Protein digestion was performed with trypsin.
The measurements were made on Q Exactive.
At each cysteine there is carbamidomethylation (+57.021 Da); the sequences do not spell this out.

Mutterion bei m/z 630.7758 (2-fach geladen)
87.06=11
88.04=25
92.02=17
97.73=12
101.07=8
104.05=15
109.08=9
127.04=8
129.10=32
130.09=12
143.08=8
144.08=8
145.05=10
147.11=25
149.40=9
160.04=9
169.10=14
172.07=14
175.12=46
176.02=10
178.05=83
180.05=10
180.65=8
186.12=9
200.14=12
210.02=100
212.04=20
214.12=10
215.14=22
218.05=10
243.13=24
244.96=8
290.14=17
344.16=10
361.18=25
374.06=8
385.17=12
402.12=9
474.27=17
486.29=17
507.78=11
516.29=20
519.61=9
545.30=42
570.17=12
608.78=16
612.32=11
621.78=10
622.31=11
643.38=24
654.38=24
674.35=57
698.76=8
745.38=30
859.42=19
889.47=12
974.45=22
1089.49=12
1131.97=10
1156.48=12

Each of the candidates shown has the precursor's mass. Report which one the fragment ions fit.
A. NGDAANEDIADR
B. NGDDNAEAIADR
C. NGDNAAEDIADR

Answer: B, NGDDNAEAIADR. Matches (b and y ions) = 7 for A, 12 for B and 7 for C.

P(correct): 99%
Ion assignments: a1+ at 87.06 | immonium D at 88.04 | a2+ at 144.08 | b2+ at 172.07 | y1+ at 175.12 | y2+ at 290.14 | y3-NH3+ at 344.16 | y3+ at 361.18 | b4+ at 402.12 | y4+ at 474.27 | y5+ at 545.30 | b6-NH3+ at 570.17 | y6+ at 674.35 | y7+ at 745.38 | y8+ at 859.42 | y9+ at 974.45 | y10+ at 1089.49